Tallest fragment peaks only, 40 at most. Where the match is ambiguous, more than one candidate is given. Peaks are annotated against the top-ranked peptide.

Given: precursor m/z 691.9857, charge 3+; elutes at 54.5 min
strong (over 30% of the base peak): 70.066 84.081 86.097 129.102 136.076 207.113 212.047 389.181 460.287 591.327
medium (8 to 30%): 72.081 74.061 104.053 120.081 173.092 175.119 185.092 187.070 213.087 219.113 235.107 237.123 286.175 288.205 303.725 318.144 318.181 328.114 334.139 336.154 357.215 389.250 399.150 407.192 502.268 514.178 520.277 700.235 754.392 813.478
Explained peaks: 175.12 y_1, 288.21 y_2, 389.25 y_3, 460.29 y_4, 591.33 y_5, 754.39 y_6, 235.11 b_2, 336.15 b_3, 407.19 b_4, 520.28 b_5, 318.14 b_3-H2O, 389.18 b_4-H2O, 502.27 b_5-H2O, 207.11 a_2, 173.09 internal TA, 185.09 internal PD-CO, 187.07 internal DA, 213.09 internal PD, 286.18 internal TAL, 328.11 internal PDD, 399.15 internal PDDA, 514.18 internal PDDAD, 70.07 imm P, 74.06 imm T, 86.10 imm L/I, 104.05 imm M, 136.08 imm Y
Possible peptides:
  AYTALPDDADADTYMATIR [99%]
Modified residues: none
Molecular formula: C89H136N22O33S
Calculated mass: 2072.9361 Da
Share of listed intensity explained: 75%
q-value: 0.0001
Source protein: Glutamate--tRNA ligase (gltX, A0ABM9N0E0)
Location: 425-443
Species: Fructobacillus tropaeoli
Order not shown by the fragments: A1-Y2, P6-T13

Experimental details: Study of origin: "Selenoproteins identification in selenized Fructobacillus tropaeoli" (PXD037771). Taxonomy: Fructobacillus tropaeoli. Conditions of this sample: strain: CRL 2034; material: cell-free extract; medium: MRSf; time: 24 h growth; extract: size-exclusion chromatography selenium peak fraction, trypsin digest. The sample was digested using trypsin. MS2 spectra: HCD, acquired on Q Exactive HF.